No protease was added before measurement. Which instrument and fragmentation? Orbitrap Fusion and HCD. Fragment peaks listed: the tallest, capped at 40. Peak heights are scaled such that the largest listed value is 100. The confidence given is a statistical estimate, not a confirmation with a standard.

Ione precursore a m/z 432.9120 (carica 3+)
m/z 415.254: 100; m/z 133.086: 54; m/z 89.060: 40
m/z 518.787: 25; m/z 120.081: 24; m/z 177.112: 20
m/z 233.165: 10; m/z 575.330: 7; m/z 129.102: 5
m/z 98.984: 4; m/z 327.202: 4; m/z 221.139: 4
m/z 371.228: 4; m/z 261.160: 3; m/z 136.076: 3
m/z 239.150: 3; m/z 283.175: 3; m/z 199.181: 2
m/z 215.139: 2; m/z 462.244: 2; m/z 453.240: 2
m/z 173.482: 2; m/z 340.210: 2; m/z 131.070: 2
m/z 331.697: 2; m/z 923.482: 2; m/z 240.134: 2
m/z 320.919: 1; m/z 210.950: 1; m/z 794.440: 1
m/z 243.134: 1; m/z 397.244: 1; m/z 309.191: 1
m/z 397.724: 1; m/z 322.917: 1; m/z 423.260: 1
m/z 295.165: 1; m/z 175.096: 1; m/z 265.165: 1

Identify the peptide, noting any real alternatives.
FLLEDQKKYL
Match confidence: 0.99

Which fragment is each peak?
[(518.79, "y8²⁺"), (120.08, "F immonium"), (233.17, "a2"), (575.33, "y9²⁺"), (261.16, "b2"), (136.08, "Y immonium"), (462.24, "y7²⁺"), (453.24, "y7-H2O²⁺"), (340.21, "y5²⁺"), (331.70, "y5-NH3²⁺"), (923.48, "y7"), (794.44, "y6"), (397.72, "y6²⁺"), (423.26, "y3"), (295.17, "y2")]

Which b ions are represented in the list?
b2.

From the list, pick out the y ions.
y2, y3, y5, y6, y7, y8 and y9.